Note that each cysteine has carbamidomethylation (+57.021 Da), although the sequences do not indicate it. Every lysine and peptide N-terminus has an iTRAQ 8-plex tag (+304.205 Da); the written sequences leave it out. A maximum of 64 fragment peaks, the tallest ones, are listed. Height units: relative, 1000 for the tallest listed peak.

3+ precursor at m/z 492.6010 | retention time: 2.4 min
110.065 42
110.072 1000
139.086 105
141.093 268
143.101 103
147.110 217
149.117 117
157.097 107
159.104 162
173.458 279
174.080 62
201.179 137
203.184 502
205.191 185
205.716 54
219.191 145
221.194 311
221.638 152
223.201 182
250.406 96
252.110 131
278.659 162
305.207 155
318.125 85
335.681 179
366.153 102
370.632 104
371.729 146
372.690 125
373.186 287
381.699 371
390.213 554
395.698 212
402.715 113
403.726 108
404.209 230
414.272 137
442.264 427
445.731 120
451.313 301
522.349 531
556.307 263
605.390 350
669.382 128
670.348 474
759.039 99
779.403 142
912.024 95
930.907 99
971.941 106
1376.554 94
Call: HNNHM[+15.9949]AK
ID confidence: 99%
Precursor error: -7.6 ppm | Intensity explained: 45% | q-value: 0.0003 | Measured neutral mass: 1474.781 Da
Assignments:
110.065 42 unknown
110.072 1000 H immonium
139.086 105 unknown
141.093 268 unknown
143.101 103 unknown
147.110 217 unknown
149.117 117 unknown
157.097 107 unknown
159.104 162 unknown
173.458 279 unknown
174.080 62 unknown
201.179 137 unknown
203.184 502 unknown
205.191 185 unknown
205.716 54 unknown
219.191 145 unknown
221.194 311 unknown
221.638 152 b1^2
223.201 182 unknown
250.406 96 unknown
252.110 131 unknown
278.659 162 b2^2
305.207 155 intact tag
318.125 85 unknown
335.681 179 b3^2
366.153 102 unknown
370.632 104 unknown
371.729 146 unknown
372.690 125 unknown
373.186 287 unknown
381.699 371 unknown
390.213 554 unknown
395.698 212 b4-NH3^2
402.715 113 unknown
403.726 108 y4^2
404.209 230 b4^2
414.272 137 a1
442.264 427 b1
445.731 120 unknown
451.313 301 y1
522.349 531 y2
556.307 263 b2
605.390 350 y3-CH4SO
669.382 128 y3
670.348 474 b3
759.039 99 unknown
779.403 142 unknown
912.024 95 unknown
930.907 99 unknown
971.941 106 unknown
1376.554 94 unknown

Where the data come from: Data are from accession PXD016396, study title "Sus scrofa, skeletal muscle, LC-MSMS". Biological source: Sus scrofa domesticus. Conditions of this sample: run type: fraction series; strain: Duroc x Landrace x Large White crossbred; material: longissimus dorsi skeletal muscle; multiplexed diets: control (1.31% lysine), lysine deficiency (0.83% lysine), lysine rescue, pooled reference; fraction: 8. Digested with trypsin. Spectra from Orbitrap Fusion, fragmentation method HCD.